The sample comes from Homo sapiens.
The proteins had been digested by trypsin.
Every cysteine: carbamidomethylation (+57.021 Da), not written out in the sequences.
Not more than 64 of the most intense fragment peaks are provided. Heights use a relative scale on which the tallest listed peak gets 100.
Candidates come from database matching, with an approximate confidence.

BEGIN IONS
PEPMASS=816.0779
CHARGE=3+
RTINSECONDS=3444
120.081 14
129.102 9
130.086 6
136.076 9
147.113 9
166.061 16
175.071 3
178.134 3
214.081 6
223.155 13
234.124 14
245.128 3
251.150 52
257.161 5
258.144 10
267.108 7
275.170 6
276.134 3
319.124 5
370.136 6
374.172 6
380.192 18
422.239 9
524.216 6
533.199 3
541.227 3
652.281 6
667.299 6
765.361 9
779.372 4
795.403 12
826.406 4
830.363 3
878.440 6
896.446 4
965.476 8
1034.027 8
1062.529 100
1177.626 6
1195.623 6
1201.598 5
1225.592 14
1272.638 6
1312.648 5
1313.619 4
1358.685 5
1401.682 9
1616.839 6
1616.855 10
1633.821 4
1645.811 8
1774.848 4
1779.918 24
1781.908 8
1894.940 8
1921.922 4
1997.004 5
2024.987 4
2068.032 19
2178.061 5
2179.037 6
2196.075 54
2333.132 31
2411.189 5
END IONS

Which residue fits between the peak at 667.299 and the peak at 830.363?
Observed 163.064, residue mass 163.063, matched to tyrosine (Y).

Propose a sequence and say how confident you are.
LHEATDYPWRPALTPFEFQK - 0.99

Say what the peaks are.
{"147.113": "y1", "275.170": "y2", "422.239": "y3", "795.403": "y6", "896.446": "y7", "1177.626": "y10", "1616.855": "y13", "1779.918": "y14", "1894.940": "y15", "1034.027": "y17(2+)", "2196.075": "y18", "2333.132": "y19", "251.150": "b2", "380.192": "b3", "667.299": "b6", "830.363": "b7", "826.406": "b14(2+)", "2024.987": "b17", "129.102": "y1-H2O", "130.086": "y1-NH3", "257.161": "y2-H2O", "258.144": "y2-NH3", "878.440": "y7-H2O", "2178.061": "y18-H2O", "2179.037": "y18-NH3", "1633.821": "b14-H2O", "223.155": "a2", "245.128": "int(PF)", "267.108": "int(HE)", "276.134": "int(FQ)", "374.172": "int(PFE)", "120.081": "imm F", "136.076": "imm Y"}

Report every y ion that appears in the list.
y1, y2, y3, y6, y7, y10, y13, y14, y15, y17, y18 and y19.